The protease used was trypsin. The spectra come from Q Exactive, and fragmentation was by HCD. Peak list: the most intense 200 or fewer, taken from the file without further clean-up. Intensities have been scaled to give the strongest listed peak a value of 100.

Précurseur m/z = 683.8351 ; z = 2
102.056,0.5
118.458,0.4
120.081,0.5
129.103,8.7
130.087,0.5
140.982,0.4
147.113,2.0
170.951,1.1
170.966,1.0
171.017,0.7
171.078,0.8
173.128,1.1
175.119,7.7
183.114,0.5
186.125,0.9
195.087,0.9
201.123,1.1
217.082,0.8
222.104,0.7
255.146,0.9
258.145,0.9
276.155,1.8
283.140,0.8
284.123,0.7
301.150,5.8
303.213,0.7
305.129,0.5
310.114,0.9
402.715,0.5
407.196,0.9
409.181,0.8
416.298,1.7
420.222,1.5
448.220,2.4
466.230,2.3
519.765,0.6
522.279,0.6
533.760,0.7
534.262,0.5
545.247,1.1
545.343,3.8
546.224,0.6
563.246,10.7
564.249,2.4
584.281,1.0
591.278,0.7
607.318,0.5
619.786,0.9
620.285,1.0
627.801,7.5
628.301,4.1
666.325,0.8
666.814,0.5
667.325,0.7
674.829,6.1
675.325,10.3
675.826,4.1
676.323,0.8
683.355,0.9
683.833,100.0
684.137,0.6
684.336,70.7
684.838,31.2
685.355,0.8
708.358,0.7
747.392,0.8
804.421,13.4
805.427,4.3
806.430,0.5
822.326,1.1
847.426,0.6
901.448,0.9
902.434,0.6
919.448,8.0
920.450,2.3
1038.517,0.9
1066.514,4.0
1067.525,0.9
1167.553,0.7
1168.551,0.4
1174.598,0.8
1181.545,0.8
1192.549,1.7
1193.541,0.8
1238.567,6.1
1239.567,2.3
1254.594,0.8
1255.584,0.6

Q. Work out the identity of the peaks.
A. y1 +R 175.119, y2 +K 303.213, y3 +I 416.298, y4 +E 545.343, y6 +SD 747.392, y7 +G 804.421, y7^2 402.715, y8 +N(deam) 919.448, y9 +F 1066.514, y9^2 533.760, y10 +D 1181.545, y10^2 591.278, y11 +G 1238.567, y11^2 619.786, b2 +KG 186.125, b3 +D 301.150, b4 +F 448.220, b5 +N(deam) 563.246, b8 +GSD 822.326, b11 +EIK 1192.549, b3-H2O 283.140, b3-NH3 284.123, b5-NH3 546.224, a4 420.222, prec-H2O^2 674.829, prec-NH3^2 675.325, prec^2 683.833, immonium E 102.056, immonium F 120.081, y9^2 13C 534.262, b5 13C 564.249, y11^2 13C 620.285, prec-NH3^2 13C 675.826, prec-NH3^2 13C2 676.323, prec^2 13C 684.336, prec^2 13C2 684.838, y7 13C 805.427, y7 13C2 806.430, y8 13C 920.450, y9 13C 1067.525, y11 13C 1239.567

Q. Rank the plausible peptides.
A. KGDFN(deam)GSDEIKR (prob. 99%)

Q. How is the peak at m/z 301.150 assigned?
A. The ion at m/z 301.150 is b3, corresponding to the first 3 residues (KGD), charge 1+.

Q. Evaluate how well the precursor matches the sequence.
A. The theoretical m/z is 683.8335, which gives an error of +2.3 ppm.